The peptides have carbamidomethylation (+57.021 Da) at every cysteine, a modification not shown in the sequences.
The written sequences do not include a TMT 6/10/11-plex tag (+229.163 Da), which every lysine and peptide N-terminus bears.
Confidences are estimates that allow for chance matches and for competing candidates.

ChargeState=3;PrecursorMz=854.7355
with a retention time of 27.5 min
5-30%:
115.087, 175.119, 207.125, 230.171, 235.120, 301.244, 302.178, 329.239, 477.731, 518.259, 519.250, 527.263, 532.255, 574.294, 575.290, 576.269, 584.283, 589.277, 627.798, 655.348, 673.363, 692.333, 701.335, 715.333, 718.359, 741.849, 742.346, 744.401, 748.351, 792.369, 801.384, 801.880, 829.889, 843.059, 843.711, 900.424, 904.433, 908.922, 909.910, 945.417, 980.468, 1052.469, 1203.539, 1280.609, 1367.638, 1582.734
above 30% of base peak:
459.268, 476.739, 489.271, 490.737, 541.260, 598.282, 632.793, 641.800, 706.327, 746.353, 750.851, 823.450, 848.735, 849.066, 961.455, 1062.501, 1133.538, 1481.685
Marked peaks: [(175.12, "y1"), (207.13, "internal PH-CO"), (230.17, "intact tag"), (235.12, "internal PH"), (301.24, "a1"), (329.24, "b1"), (459.27, "y5"), (489.27, "b2"), (490.74, "b6 2+"), (532.26, "b7-H2O 2+"), (541.26, "b7 2+"), (574.29, "y6"), (589.28, "b8-H2O 2+"), (598.28, "b8 2+"), (632.79, "b9-H2O 2+"), (641.80, "b9 2+"), (655.35, "y7-H2O"), (673.36, "y7"), (706.33, "b10-H2O 2+"), (715.33, "b10 2+"), (718.36, "a4"), (741.85, "b11-H2O 2+"), (742.35, "b11-H2O 2+ iso1"), (744.40, "y8"), (746.35, "b4"), (750.85, "b11 2+"), (792.37, "b12-H2O 2+"), (829.89, "b13 2+"), (848.74, "precursor-H2O 3+"), (849.07, "precursor-NH3 3+"), (904.43, "y9"), (908.92, "y18 2+"), (945.42, "b15 2+"), (961.46, "y10"), (980.47, "b6"), (1052.47, "b17 2+"), (1062.50, "y11"), (1133.54, "y12"), (1280.61, "y13"), (1367.64, "y14"), (1481.69, "y15"), (1582.73, "y16")]
Call: VCPCPHTNSFATGCAVDGGAVR
Confidence: near certain, 99%
Mods: only the fixed ones
Mass error: +2.7 ppm
Share of listed intensity explained: 79%
Bond coverage: 16 of 21
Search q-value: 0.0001
Precursor neutral mass: 2561.185 Da
Order not shown by the fragments: P3-C4, P5-H6, G18-V21

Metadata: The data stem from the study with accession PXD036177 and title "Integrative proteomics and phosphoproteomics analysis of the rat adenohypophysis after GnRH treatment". Sample: Rattus norvegicus. Conditions of this sample: material: adenohypophysis; multiplexed conditions: negative control and GnRH (gonadorelin) treated. Cleaved with trypsin. Measured on Q Exactive HF (HCD).